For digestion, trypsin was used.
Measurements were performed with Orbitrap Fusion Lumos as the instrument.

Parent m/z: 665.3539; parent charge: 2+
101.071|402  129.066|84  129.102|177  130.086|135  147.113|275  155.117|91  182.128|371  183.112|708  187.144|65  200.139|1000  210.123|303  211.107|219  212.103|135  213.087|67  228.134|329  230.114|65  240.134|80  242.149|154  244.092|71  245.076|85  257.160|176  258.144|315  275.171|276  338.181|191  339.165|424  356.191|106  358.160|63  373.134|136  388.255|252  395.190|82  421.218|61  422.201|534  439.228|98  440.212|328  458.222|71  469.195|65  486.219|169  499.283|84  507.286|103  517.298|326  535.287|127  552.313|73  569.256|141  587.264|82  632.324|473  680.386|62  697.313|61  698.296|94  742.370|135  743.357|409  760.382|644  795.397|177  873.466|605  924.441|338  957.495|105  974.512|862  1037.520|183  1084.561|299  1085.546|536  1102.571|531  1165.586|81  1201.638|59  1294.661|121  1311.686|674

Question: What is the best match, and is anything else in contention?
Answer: QVQTLQDELQK
Reliability: 99%

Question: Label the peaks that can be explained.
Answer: a(1) at 101.071 | y(1)-H2O at 129.102 | y(1)-NH3 at 130.086 | y(1) at 147.113 | a(2) at 200.139 | b(2)-H2O at 210.123 | b(2)-NH3 at 211.107 | int(QT-H2O) at 212.103 | b(2) at 228.134 | int(QT) at 230.114 | int(LQ) at 242.149 | int(QD) at 244.092 | int(DE) at 245.076 | y(2)-H2O at 257.160 | y(2)-NH3 at 258.144 | y(2) at 275.171 | b(3)-H2O at 338.181 | b(3)-NH3 at 339.165 | b(3) at 356.191 | int(DEL) at 358.160 | int(QDE) at 373.134 | y(3) at 388.255 | b(4)-H2O at 439.228 | b(4)-NH3 at 440.212 | int(TLQD) at 458.222 | int(LQDE) at 486.219 | y(4)-H2O at 499.283 | y(4) at 517.298 | b(5)-H2O at 552.313 | y(5) at 632.324 | y(6)-H2O at 742.370 | y(6)-NH3 at 743.357 | y(6) at 760.382 | b(7)-H2O at 795.397 | y(7) at 873.466 | b(8)-H2O at 924.441 | y(8)-NH3 at 957.495 | y(8) at 974.512 | b(9)-H2O at 1037.520 | y(9)-H2O at 1084.561 | y(9)-NH3 at 1085.546 | y(9) at 1102.571 | b(10)-H2O at 1165.586 | y(10) at 1201.638

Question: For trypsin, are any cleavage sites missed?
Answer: The peptide contains none.